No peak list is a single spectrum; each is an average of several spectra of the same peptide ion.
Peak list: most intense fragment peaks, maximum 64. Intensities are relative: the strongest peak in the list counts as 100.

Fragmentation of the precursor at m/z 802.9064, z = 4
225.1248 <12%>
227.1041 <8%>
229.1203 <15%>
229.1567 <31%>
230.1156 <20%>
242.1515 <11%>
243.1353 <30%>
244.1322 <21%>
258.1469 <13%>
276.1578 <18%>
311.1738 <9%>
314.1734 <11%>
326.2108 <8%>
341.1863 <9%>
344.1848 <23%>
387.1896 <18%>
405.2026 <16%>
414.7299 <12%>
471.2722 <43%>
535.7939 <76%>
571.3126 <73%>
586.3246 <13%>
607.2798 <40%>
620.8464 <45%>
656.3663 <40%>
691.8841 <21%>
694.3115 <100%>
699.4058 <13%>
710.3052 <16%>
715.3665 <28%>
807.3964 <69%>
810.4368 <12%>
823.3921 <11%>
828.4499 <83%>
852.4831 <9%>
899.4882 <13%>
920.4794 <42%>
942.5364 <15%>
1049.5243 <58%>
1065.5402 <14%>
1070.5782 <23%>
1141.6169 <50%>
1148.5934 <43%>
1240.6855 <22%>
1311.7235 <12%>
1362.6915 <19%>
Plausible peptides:
1) (ac)-SITKDQIIEAVAAMSVM(ox)DVVELISAMEEK 50%
2) (ac)-SITKDQIIEAVAAM(ox)SVMDVVELISAMEEK 50%
Source protein: Large ribosomal subunit protein bL12 (rplL, P0A7K2); Location: 2-30; Taxon: Escherichia coli
Matched peaks, assuming the first:
ion	m/z
b2-H2O	225.1248
int. VE	229.1203
int. QI	242.1515
b2	243.1353
int. KD	244.1322
y2-H2O	258.1469
y2	276.1578
int. IEA	314.1734
b3	344.1848
y3-H2O	387.1896
y3	405.2026
b7 2+	414.7299
b8 2+	471.2722
b9 2+	535.7939
b10 2+	571.3126
y5	607.2798
b11 2+	620.8464
b12 2+	656.3663
b13 2+	691.8841
y6	694.3115
b6	715.3665
y7	807.3964
b7-H2O	810.4368
b7	828.4499
y8	920.4794
y9	1049.5243
b9	1070.5782
b10	1141.6169
y10	1148.5934
b11	1240.6855
b12	1311.7235
y12	1362.6915

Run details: The analysed material came from Escherichia coli. The technique used to fragment the peptides was HCD.